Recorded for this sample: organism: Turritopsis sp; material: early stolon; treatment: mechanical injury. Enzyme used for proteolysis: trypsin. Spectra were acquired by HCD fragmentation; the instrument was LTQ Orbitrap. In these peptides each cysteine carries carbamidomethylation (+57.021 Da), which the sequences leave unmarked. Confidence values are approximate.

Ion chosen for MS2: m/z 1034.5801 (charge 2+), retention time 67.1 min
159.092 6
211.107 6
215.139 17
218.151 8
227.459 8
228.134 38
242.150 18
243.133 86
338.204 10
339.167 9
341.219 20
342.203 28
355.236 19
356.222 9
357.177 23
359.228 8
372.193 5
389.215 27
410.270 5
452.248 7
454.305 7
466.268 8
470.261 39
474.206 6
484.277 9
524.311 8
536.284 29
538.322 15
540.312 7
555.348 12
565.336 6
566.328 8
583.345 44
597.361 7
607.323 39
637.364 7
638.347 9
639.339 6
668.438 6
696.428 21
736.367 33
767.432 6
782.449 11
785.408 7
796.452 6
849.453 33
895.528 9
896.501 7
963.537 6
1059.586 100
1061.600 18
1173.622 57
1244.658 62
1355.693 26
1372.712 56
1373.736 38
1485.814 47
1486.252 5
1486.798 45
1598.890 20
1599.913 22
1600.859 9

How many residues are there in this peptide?
Its length is 19 residues.

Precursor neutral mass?
Taking the proton mass 1.00728 off the m/z and then multiplying by 2 gives 2067.146 Da.

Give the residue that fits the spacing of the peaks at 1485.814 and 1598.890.
The two peaks differ by 113.076; this matches leucine or isoleucine (L/I), residue mass 113.084.

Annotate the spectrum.
ion	m/z
y_2	218.151
y_4	389.215
y_5	536.284
y_6	607.323
y_7	736.367
y_8	849.453
y_10	1059.586
y_11	1173.622
y_12	1244.658
y_13	1372.712
y_14	1485.814
y_15	1598.890
b_2	243.133
b_3	342.203
b_4	470.261
b_5	583.345
b_6	696.428
b_8	895.528
y_4-NH3	372.193
y_13-NH3	1355.693
b_4-H2O	452.248
b_5-H2O	565.336
b_5-NH3	566.328
a_2	215.139
a_5	555.348
a_6	668.438
int VQ	228.134
int QL	242.150
int EVQ-H2O	339.167
int VQL	341.219
int QLL	355.236
int ILE	356.222
int EVQ	357.177
int VQLL	454.305
int PILEA	524.311

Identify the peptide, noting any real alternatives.
LEVQLLQANPILEAFGNAK
Confidence: 99%

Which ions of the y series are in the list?
y2, y4, y5, y6, y7, y8, y10, y11, y12, y13, y14 and y15.

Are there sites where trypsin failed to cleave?
Zero.